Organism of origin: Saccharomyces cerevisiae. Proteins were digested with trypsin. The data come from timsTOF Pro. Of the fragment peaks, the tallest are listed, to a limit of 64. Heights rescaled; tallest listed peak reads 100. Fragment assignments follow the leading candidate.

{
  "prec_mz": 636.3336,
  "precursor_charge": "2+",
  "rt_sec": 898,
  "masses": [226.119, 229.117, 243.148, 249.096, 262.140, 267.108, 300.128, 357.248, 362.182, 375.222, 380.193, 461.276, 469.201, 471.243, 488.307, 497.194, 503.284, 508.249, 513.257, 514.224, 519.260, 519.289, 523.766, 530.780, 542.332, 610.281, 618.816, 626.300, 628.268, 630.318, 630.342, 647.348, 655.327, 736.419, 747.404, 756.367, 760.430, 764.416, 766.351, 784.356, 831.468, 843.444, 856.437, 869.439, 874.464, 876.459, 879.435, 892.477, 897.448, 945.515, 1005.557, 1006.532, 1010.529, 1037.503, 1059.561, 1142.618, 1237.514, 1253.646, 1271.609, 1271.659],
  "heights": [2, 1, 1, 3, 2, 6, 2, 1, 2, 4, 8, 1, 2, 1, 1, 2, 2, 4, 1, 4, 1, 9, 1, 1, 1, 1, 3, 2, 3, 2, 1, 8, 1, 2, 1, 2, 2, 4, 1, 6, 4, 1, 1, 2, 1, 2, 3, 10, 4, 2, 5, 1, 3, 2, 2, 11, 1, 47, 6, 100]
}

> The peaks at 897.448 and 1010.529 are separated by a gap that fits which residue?
Gap 113.081: leucine or isoleucine (L/I), residue mass 113.084.

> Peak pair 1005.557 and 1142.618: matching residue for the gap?
The gap is 137.061, which matches histidine (H), residue mass 137.059.

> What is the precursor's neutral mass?
Subtract 1.00728 from the m/z and multiply the result by 2: 1270.653 Da.

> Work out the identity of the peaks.
262.140 y2
375.222 y3
488.307 y4
764.416 y6
892.477 y7
1005.557 y8
503.284 y8²⁺
1142.618 y9
267.108 b2
380.193 b3
508.249 b4
784.356 b6
897.448 b7
1010.529 b8
874.464 y7-H2O
249.096 b2-H2O
362.182 b3-H2O
766.351 b6-H2O
879.435 b7-H2O
756.367 a6
1271.659 precursor

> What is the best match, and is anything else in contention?
EHLQEFIIDK
How sure: near certain

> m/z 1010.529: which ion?
The peak at m/z 1010.529 belongs to b8, i.e. the first 8 residues (EHLQEFII), charge 1+.

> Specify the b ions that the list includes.
b2, b3, b4, b6, b7 and b8.